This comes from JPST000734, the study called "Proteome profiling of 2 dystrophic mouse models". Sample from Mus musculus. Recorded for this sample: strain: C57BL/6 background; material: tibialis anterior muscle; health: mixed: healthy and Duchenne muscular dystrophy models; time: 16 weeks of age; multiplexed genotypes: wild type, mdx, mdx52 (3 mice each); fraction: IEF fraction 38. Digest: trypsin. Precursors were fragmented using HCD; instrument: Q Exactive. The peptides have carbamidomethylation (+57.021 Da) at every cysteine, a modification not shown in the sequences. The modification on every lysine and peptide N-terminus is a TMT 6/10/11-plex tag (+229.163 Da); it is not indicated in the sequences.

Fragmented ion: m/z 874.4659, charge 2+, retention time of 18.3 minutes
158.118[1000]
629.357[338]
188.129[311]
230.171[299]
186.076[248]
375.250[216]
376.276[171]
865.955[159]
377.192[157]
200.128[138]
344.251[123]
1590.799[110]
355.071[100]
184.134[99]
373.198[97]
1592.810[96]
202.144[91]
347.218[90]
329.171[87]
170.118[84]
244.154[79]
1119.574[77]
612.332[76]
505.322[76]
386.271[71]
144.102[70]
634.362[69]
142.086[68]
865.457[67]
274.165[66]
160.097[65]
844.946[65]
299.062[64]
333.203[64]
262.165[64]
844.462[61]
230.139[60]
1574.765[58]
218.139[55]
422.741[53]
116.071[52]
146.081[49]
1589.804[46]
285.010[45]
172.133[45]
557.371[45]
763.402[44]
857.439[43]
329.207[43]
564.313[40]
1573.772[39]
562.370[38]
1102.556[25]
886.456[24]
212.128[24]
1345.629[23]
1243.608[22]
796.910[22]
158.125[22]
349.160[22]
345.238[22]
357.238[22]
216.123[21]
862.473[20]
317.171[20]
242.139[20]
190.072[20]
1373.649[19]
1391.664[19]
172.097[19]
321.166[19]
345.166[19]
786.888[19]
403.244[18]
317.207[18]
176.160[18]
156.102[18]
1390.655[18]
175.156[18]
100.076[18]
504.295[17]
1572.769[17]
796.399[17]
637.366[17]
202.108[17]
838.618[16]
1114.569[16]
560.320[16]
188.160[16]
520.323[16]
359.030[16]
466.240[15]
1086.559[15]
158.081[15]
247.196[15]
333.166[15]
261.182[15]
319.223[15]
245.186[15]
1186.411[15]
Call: RQDQEVEEEK [high, 99%]
Mods: only the fixed ones | Share of listed intensity explained: 24% | Bonds covered: 7 of 9 | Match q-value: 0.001 | Observed mass: 1746.917 Da
Ions assigned: intact tag 230.171 | y1 376.276 | b1 386.271 | y2 505.322 | b3-NH3 612.332 | b3 629.357 | y3 634.362 | y4 763.402 | y5-H2O 844.462 | y5 862.473 | parent-H2O^2 865.457 | parent-NH3^2 865.955 | b5 886.456 | y7-NH3 1102.556 | b7 1114.569 | y7 1119.574 | b8 1243.608 | y9-NH3 1345.629